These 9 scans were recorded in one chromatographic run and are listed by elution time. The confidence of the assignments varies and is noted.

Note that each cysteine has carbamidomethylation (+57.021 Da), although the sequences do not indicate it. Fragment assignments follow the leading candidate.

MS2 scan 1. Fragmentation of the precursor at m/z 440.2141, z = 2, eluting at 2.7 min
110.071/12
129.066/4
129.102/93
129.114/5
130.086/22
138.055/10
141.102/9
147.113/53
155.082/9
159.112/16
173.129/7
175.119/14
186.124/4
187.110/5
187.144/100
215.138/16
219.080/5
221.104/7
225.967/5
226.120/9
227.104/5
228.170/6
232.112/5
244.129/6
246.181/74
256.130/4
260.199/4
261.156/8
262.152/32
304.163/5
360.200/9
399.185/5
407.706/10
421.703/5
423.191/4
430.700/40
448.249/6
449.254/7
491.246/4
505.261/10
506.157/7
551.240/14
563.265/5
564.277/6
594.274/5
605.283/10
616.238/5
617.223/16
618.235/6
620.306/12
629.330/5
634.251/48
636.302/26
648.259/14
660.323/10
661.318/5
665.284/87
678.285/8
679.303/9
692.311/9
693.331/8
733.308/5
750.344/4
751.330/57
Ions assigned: y1 +K = 147.113 | y2 +V = 246.181 | y5 +SGD = 505.261 | y6 +M = 636.302 | y7 +D = 751.330 | b2 +KD = 244.129 | b6 = 634.251 | y1-H2O = 129.102 | y1-NH3 = 130.086 | y2-H2O = 228.170 | b2-H2O = 226.120 | b2-NH3 = 227.104 | b6-H2O = 616.238 | b6-NH3 = 617.223
ID: KDMSGDVK
Assignment confidence: 95%
Not ruled out: none close

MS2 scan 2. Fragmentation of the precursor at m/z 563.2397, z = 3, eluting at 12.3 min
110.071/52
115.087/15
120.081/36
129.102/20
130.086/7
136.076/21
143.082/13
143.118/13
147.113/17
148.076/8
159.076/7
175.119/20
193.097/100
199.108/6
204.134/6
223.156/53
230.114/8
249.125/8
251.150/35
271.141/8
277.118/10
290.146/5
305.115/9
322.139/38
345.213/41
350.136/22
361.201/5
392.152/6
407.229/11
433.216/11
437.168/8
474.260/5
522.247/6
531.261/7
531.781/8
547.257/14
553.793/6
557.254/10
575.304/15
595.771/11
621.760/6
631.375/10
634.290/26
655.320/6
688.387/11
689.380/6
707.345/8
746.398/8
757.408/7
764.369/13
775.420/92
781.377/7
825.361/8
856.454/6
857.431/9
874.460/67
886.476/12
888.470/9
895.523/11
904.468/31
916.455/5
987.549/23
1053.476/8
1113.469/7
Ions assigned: y1 +R = 175.119 | y2 +D = 290.146 | y5 +IHD = 655.320 | y9 = 1113.469 | y9^2 = 557.254 | y10^2 +E = 621.760 | y7-H2O^2 = 433.216 | a2 = 159.076 | imm. H = 110.071
ID: ADGTTEDDLDIHDDR
Assignment confidence: 55%
Not ruled out: none close
Likely interfering peptide: AAQILHGGGTFSNSGNR [z=3] - b2 = 143.082 | b3 = 271.141 | y5 = 547.257 | y6 = 634.290 | y11 = 1053.476

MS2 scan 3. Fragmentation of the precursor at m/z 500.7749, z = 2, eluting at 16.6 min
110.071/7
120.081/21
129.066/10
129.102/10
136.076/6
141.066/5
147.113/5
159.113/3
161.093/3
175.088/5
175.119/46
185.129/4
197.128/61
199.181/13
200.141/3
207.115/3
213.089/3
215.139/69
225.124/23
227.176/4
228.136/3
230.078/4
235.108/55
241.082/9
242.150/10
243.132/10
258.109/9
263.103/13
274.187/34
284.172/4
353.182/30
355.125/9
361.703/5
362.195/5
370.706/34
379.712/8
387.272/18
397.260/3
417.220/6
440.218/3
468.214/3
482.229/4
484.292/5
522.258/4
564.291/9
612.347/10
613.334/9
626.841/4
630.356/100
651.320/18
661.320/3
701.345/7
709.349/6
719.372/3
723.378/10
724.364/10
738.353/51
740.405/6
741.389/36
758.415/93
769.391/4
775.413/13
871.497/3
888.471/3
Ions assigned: y1 +R = 175.119 | y2 +V = 274.187 | y3 +L = 387.272 | y5 +EN = 630.356 | y6 +Q = 758.415 | y6^2 = 379.712 | y7 +L = 871.497 | b2 +EL = 243.132 | y4-NH3 = 484.292 | y5-H2O = 612.347 | y5-NH3 = 613.334 | y6-H2O = 740.405 | y6-NH3 = 741.389 | y6-H2O^2 = 370.706 | b2-H2O = 225.124 | b3-H2O = 353.182 | b4-H2O = 482.229 | b6-H2O = 709.349 | a2 = 215.139 | internal NL-CO = 200.141 | internal NL = 228.136 | internal LQ = 242.150 | internal QE = 258.109
ID: ELQENLVR
Assignment confidence: 90%
Not ruled out: none close
Likely interfering peptide: DFSSFQNR [z=2] - b2 = 263.103 | y3 = 417.220 | y4 = 564.291 | y5 = 651.320 | y6 = 738.353

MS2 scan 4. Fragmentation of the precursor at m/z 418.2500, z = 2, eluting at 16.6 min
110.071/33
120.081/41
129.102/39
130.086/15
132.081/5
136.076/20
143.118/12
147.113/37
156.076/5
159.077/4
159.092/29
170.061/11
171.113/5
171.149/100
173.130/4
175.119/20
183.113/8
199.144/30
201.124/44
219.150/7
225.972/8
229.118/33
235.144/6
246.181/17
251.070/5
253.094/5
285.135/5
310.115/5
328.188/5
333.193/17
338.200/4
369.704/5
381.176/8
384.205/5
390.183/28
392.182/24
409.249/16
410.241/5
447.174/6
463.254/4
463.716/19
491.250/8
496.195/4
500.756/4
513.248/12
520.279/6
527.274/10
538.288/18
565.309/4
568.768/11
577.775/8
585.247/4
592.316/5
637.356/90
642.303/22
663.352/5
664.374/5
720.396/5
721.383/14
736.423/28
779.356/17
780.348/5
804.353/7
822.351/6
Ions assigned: y1 +K = 147.113 | y2 +V = 246.181 | y3 +Y = 409.249 | y4 +E = 538.288 | y5 +V = 637.356 | y6 +V = 736.423 | b2 +VV = 199.144 | y1-H2O = 129.102 | y1-NH3 = 130.086 | y4-H2O = 520.279 | a2 = 171.149 | internal VEY = 392.182 | internal VVEY = 491.250 | imm. Y = 136.076
ID: VVVEYVK
Assignment confidence: 98%
Not ruled out: none close
Likely interfering peptide: VEVFHDGHWK [z=3] - b2 = 229.118 | b3 = 328.188 | y2 = 333.193 | y4 = 527.274 | y5 = 642.303 | y6 = 779.356

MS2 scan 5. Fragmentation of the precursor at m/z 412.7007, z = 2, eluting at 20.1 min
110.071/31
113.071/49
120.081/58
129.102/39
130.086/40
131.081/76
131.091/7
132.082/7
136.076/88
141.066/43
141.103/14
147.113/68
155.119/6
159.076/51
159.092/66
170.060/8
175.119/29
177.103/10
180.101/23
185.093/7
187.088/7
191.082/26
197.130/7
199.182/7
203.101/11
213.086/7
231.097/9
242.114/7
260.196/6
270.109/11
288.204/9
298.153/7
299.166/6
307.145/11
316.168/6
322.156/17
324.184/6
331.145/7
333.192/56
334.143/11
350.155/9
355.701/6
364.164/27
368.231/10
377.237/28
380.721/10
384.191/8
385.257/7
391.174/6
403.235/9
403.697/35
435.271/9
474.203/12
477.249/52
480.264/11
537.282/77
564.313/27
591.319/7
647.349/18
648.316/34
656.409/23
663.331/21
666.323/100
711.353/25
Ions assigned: y1 +K = 147.113 | y2 +W = 333.192 | y3 +F = 480.264 | y4 +G = 537.282 | y5 +E = 666.323 | y6^2 +T = 384.191 | b2 +GT = 159.076 | y1-H2O = 129.102 | y1-NH3 = 130.086 | y2-NH3 = 316.168 | y5-H2O = 648.316 | b2-H2O = 141.066 | b3-H2O = 270.109 | b5-H2O = 474.203 | a2 = 131.081 | prec-H2O^2 = 403.697 | internal TE-CO = 203.101 | internal TE-H2O = 213.086 | internal TE = 231.097 | internal GFW = 391.174 | imm. F = 120.081 | imm. W = 159.092 | y1-NH3 M+1 = 131.091
ID: GTEGFWK
Assignment confidence: 95%
Not ruled out: none close

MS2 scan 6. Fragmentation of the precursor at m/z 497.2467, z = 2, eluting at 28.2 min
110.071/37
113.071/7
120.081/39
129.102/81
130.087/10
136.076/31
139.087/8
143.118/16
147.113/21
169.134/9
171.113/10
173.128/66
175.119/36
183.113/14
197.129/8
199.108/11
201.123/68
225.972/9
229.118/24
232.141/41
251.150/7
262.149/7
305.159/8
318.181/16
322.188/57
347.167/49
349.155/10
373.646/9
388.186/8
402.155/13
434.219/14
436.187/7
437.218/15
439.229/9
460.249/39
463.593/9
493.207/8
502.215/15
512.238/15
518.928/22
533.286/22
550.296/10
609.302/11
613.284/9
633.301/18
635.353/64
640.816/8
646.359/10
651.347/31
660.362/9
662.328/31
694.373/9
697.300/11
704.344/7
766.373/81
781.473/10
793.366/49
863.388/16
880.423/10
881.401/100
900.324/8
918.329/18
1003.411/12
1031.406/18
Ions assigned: y1 +R = 175.119 | y3 +VC = 434.219 | y4 +V = 533.286 | y5 +E = 662.328 | y6 +M = 793.366 | b2 +SL = 201.123 | y6-H2O^2 = 388.186 | b2-H2O = 183.113 | a2 = 173.128
ID: SLMEVVCR
Assignment confidence: 85%
Not ruled out: none close

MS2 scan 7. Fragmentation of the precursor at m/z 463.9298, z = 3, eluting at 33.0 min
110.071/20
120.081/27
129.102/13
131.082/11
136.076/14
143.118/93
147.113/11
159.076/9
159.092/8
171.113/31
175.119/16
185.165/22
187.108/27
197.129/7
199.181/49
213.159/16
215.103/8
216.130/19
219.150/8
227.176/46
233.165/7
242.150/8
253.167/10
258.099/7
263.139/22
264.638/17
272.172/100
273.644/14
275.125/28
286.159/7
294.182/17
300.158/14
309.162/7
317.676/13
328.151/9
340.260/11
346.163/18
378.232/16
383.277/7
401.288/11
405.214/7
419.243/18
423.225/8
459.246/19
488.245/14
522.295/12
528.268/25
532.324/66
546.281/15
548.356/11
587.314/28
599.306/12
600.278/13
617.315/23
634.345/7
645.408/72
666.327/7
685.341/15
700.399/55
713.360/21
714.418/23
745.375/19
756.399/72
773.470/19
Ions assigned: nothing assigned
ID: unknown

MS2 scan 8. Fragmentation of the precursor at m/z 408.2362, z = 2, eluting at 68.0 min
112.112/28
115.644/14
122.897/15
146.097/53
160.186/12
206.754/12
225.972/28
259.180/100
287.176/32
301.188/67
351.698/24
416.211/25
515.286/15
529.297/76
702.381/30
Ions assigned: nothing assigned
ID: not identified

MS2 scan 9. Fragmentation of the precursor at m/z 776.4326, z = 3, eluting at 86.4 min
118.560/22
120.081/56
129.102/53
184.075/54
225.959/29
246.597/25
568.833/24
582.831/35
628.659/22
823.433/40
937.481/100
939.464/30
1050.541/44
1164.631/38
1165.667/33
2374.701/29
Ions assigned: y7 = 823.433 | y8 +N = 937.481 | y9 +L = 1050.541 | b10 = 1164.631 | b10^2 = 582.831 | imm. F = 120.081
ID: PKPDLLCLVQLLNGTIETFR
Assignment confidence: 60%
Not ruled out: none close

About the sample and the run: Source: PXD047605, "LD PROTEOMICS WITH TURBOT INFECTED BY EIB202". organism=Scophthalmus maximus. Turbot were injected intraperitoneally with PBS, live Edwardsiella piscicida EIB202, or inactivated EIB202 to test how immune stimulation changes the liver lipid droplet proteome. Liver lipid droplets were isolated 48 hours after injection and analysed by label-free quantitative proteomics. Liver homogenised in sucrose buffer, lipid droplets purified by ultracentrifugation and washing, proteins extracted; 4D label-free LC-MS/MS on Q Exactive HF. The sample was digested using trypsin. Instrument = Q Exactive HF; fragmentation = HCD.